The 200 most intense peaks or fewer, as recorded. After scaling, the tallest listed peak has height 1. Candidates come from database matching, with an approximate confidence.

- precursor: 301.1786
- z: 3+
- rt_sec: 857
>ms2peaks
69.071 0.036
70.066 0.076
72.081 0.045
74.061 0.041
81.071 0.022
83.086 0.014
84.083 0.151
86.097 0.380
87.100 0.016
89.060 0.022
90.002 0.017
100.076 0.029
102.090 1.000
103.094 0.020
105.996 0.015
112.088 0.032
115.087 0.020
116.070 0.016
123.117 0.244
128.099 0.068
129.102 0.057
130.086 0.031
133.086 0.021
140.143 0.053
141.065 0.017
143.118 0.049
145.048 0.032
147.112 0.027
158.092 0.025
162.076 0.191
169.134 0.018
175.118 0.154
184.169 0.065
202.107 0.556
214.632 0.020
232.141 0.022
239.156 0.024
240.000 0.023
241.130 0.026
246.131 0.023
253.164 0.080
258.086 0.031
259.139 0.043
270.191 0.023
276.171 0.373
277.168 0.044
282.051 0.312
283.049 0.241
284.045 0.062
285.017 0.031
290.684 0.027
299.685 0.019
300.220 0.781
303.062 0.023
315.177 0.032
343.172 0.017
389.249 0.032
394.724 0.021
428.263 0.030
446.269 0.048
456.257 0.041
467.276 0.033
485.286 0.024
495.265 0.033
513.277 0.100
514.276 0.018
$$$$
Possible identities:
  LRGEGITR [0.99]
PTMs: none; Chemical formula: C37H68N14O12; Precursor mass error: -0.2 ppm; Explained intensity: 25%; Backbone bonds with an ion: 6 of 7; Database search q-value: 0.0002; Source protein: Valine--tRNA ligase (valS, Q97S45); Position in protein: 98-105; Order not shown by the fragments: G3-E4
Peak labels:
y1: 175.118
y2: 276.171
y3: 389.249
y4: 446.269
y7 2+: 394.724
b2: 270.191
b4: 456.257
b5: 513.277
y1-NH3: 158.092
y2-NH3: 259.139
y4-H2O: 428.263
y4-H2O 2+: 214.632
b2-NH3: 253.164
b5-H2O: 495.265
RGE internal: 343.172
imm. T: 74.061
imm. L/I: 86.097
imm. R-NH3: 112.088
imm. L/I M+1: 87.100
b5 M+1: 514.276

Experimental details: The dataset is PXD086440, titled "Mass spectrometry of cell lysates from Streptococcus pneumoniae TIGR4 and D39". The study covers Streptococcus pneumoniae TIGR4 and Streptococcus pneumoniae D39. The sample: strain: TIGR4; genotype: wild type; material: cell lysate; extract: size-exclusion fractions 4-5, >10 kDa, SDS-PAGE band. The digestion used trypsin. Analysis was carried out on Q Exactive HF.